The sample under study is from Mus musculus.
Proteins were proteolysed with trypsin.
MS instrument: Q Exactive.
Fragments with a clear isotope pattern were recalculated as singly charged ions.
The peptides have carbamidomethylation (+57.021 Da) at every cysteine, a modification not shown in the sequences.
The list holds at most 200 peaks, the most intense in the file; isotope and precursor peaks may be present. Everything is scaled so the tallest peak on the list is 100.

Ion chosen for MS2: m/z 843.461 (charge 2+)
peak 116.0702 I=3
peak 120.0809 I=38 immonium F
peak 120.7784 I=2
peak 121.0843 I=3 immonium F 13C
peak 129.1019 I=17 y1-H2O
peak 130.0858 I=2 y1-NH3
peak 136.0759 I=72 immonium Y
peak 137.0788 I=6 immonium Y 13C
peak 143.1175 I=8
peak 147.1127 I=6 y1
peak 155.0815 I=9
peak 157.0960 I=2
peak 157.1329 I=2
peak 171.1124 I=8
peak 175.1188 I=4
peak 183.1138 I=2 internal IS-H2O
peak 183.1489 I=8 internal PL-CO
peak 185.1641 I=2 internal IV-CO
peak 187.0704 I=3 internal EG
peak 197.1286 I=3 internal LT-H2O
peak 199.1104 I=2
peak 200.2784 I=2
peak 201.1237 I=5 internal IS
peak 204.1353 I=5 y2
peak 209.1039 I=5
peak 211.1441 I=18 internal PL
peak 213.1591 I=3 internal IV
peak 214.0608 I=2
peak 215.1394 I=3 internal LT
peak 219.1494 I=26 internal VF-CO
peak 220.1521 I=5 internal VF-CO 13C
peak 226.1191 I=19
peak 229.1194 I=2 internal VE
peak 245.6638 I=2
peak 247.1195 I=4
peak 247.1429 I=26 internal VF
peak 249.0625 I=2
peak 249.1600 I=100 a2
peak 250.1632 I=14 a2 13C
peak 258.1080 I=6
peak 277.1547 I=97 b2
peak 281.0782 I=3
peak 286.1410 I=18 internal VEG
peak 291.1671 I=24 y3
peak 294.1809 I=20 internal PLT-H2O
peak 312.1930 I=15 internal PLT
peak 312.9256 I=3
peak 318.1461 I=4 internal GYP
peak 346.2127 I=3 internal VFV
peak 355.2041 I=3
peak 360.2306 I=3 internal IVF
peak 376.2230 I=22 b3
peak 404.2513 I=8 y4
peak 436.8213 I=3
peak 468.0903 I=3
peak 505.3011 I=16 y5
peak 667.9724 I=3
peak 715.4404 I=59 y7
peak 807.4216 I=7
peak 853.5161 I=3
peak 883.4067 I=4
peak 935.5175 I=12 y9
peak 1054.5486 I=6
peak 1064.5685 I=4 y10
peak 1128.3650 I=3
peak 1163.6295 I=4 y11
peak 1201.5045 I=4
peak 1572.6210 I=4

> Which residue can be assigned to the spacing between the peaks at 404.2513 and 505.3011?
The match is threonine (T): gap 101.0498, residue mass 101.0477.

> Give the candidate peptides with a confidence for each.
YIVFVEGYPLTISGK, 0.99

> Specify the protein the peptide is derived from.
Medium-chain acyl-CoA ligase ACSF2, mitochondrial (Acsf2, Q8VCW8), residues 585 to 599.

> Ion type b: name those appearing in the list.
b2 and b3.

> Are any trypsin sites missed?
Count: 0.